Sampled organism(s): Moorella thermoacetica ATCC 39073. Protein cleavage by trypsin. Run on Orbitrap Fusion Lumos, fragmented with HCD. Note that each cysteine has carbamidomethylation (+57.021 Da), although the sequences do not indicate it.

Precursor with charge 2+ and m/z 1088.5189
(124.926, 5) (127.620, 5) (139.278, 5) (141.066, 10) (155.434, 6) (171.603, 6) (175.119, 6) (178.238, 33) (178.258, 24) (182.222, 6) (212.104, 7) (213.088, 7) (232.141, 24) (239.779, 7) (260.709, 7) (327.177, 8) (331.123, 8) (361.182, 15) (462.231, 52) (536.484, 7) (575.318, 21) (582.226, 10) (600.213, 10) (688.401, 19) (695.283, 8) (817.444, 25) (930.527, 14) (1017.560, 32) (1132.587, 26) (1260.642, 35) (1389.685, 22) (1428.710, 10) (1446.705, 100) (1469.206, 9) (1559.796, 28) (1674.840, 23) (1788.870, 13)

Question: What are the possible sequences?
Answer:
  GTQTNDLGEQDSIELITEGR, probability 0.99

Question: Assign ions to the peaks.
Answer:
175.119: y1
232.141: y2
361.182: y3
462.231: y4
575.318: y5
688.401: y6
817.444: y7
930.527: y8
1017.560: y9
1132.587: y10
1260.642: y11
1389.685: y12
1446.705: y13
1559.796: y14
1674.840: y15
1788.870: y16
1428.710: y13-H2O
141.066: b2-H2O
331.123: internal TND

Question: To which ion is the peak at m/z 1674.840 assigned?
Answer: At m/z 1674.840 the ion is y15, which denotes the last 15 residues (DLGEQDSIELITEGR), charge 1+.

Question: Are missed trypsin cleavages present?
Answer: Zero.